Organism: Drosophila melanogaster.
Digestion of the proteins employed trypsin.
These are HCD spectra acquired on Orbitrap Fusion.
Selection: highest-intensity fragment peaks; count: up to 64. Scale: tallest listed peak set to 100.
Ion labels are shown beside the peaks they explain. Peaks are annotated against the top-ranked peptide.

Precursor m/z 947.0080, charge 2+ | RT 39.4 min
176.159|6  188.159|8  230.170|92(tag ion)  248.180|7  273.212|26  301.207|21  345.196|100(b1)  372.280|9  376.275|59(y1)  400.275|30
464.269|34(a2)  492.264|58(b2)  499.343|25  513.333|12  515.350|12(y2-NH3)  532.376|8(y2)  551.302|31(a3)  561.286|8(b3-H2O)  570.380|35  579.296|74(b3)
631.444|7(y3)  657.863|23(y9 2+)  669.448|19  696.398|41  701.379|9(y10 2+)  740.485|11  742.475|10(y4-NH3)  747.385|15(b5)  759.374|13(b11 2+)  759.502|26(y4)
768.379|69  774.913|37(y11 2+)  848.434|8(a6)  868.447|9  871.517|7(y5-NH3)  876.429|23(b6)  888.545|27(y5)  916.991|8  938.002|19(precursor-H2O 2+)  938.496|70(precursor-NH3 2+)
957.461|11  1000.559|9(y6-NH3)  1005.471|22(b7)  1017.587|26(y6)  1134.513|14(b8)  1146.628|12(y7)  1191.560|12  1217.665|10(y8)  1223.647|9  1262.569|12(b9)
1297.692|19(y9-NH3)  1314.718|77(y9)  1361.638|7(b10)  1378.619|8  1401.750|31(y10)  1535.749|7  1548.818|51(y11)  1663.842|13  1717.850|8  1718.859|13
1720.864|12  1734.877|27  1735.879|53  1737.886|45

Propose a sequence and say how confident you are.
(+229.16)-DFSPAEEEQVRK(+229.16)
Confidence: 99%
Alternative assignments: nothing close

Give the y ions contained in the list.
y1, y2, y3, y4, y5, y6, y7, y8, y9, y10 and y11.

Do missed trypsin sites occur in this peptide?
1, C-terminal to R11.

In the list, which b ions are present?
b1, b2, b3, b5, b6, b7, b8, b9, b10 and b11.

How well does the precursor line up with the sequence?
Theory gives m/z 947.0095; the error is then -1.6 ppm.